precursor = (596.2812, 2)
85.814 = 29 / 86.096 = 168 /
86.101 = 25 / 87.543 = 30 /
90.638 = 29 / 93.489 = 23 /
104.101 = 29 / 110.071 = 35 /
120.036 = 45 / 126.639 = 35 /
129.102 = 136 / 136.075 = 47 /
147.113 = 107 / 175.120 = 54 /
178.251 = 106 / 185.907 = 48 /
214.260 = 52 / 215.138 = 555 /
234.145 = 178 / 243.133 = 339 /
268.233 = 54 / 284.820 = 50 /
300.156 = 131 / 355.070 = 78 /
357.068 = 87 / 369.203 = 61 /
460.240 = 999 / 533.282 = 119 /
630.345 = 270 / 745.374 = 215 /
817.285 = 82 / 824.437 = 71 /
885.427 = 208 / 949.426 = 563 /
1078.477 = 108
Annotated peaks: y1 147.113 | y2 234.145 | y4 460.240 | y6 630.345 | y7 745.374 | y9 949.426 | y10 1078.477 | b2 243.133 | b3 300.156 | y1-H2O 129.102 | y9-CH4SO 885.427 | a2 215.138 | immonium L/I 86.096
Matches:
  LEGM[Oxidation]DGLPESK (confidence 99%)
PTMs: oxidation on M4
Molecular formula: C49H82N12O20S
Calculated mass: 1190.5489 Da
Precursor error: -0.9 ppm
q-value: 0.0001
Observed mass: 1190.548 Da

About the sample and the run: Yeast (Saccharomyces cerevisiae) strains expressing HA-tagged Tom40 or a Tom40-18 variant were compared with a pdr5-deletion strain carrying the empty p426-ADH vector, four replicates each. The design likely probes proteins associated with the mitochondrial outer membrane translocase Tom40. The peptides result from digestion with trypsin. The spectra were recorded with HCD fragmentation.